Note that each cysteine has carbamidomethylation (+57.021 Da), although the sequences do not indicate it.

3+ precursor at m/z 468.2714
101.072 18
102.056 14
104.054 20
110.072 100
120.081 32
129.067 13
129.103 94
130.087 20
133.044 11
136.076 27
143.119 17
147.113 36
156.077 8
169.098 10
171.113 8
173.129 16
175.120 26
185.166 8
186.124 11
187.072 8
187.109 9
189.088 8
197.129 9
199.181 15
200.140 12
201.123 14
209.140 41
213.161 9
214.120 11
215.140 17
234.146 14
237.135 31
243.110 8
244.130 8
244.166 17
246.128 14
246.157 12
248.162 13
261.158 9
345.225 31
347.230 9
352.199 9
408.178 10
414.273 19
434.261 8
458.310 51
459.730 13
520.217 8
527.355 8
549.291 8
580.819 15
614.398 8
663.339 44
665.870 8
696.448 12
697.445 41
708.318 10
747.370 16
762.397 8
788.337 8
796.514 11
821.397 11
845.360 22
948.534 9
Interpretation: KITAINVNDSVTK
Reliability: highly likely, 90%
Could also be: none found
Calculated mass: 1401.7827 Da
Intensity explained: 23%
Backbone bonds with an ion: 9 of 12
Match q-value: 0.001
Protein match: Adenosylhomocysteinase (NEMVEDRAFT_v1g234207, A7RME1)
Location: 177-189
Protein's organism: Nematostella vectensis
What each peak is:
  129.10 y1-18
  130.09 y1-17
  147.11 y1
  248.16 y2
  347.23 y3
  414.27 b4
  434.26 y4
  527.36 b5
  549.29 y5
  663.34 y6
  762.40 y7

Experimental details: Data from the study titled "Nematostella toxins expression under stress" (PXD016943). The origin of the sample is Nematostella vectensis. Sample details: material: whole polyps (3 females pooled); strain: North Carolina population; treatment: control (20 °C, normal conditions). Protease: trypsin. The peptide ions were fragmented by HCD; the mass spectrometer was Q Exactive.